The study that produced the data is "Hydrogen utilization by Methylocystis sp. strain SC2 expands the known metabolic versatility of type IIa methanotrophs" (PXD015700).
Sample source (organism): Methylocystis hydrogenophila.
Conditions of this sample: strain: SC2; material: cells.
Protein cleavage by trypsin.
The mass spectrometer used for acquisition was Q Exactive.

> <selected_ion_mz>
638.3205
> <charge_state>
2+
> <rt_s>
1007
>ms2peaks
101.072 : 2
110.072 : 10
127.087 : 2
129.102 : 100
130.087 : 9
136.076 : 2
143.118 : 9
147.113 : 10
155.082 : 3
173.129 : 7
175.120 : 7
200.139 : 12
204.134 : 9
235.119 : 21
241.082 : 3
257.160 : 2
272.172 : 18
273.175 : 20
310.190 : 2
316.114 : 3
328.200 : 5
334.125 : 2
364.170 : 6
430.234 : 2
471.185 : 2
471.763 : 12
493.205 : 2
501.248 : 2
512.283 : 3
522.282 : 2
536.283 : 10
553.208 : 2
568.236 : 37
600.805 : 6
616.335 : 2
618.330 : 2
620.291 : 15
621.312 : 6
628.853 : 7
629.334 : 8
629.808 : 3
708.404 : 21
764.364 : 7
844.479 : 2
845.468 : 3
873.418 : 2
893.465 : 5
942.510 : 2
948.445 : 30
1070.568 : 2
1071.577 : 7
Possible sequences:
  AGAKPSPVPHEEG - very strong
Molecular formula: C55H86N16O19
Calculated monoisotopic mass: 1274.6255 Da
Precursor mass error: +0.7 ppm
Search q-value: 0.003
Residues whose order the peaks leave open: A1-K4, P5-S6, P7-V8
Fragment matches:
a2 101.072
imm. H 110.072
internal GAK 257.160
b4-H2O 310.190
y3-H2O 316.114
b4 328.200
y3 334.125
y4 471.185
b10++ 471.763
internal PHEE 493.205
b6 512.283
b11++ 536.283
y5 568.236
b12++ 600.805
prec-NH3++ 629.808
b8 708.404
y7 764.364
b10 942.510
y9 948.445
b11 1071.577